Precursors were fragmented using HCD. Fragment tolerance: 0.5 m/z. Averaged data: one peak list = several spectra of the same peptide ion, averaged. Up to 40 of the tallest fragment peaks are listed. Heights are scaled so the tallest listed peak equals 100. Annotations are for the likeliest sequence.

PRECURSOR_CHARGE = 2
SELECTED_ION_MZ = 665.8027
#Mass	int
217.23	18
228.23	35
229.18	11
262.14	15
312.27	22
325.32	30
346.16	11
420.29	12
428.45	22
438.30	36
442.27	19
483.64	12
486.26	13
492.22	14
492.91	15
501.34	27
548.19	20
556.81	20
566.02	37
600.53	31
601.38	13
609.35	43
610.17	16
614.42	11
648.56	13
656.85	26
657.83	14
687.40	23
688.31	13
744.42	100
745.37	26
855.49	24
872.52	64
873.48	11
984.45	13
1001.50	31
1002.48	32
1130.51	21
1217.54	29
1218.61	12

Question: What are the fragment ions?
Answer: y7 = 744.42 | y8 = 872.52 | y11++ = 609.35 | y10++ = 566.02 | y9 = 1001.50 | y5 or y11-H2O++ = 600.53 | y11 = 1217.54 | y9++ = 501.34 | prec-H2O++ = 656.85 | y7 iso1 = 745.37 | y8-NH3 = 855.49 | y6 = 687.40 | b3-H2O = 312.27 | y10 = 1130.51 | y10-H2O++ = 556.81 | b4-NH3 = 442.27 | y2 = 262.14 | y4 = 486.26 | y6 iso1 = 688.31 | y9-NH3 = 984.45 | y11 iso1 = 1218.61 | y8 iso1 = 873.48

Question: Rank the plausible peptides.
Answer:
* ISEEQGSNSHSR: 99%

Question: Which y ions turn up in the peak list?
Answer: y2, y4, y6, y7, y8, y9, y10 and y11.

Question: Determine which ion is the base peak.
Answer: Peak m/z 744.42 -> y7: the last 7 residues (GSNSHSR), charge 1+.

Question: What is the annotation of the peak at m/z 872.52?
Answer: The peak at m/z 872.52 is y8: the last 8 residues (QGSNSHSR), charge 1+.